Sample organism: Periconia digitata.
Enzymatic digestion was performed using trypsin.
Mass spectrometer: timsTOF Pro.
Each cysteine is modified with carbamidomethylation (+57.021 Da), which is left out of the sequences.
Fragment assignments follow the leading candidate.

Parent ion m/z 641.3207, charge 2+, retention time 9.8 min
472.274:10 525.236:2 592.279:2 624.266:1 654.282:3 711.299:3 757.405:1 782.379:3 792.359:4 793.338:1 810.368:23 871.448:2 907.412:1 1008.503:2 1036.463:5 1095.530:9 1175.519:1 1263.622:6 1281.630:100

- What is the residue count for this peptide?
  Its length is 12 residues.

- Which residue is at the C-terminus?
  It is valine (V).

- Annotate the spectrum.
  472.274: y4
757.405: y7
871.448: y8
1008.503: y9
1095.530: y10
525.236: b5
654.282: b6
711.299: b7
810.368: b8
907.412: b9
1036.463: b10
792.359: b8-H2O
793.338: b8-NH3
1281.630: p

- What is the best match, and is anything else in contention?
  1. SVSHNEGVPEKV 0.99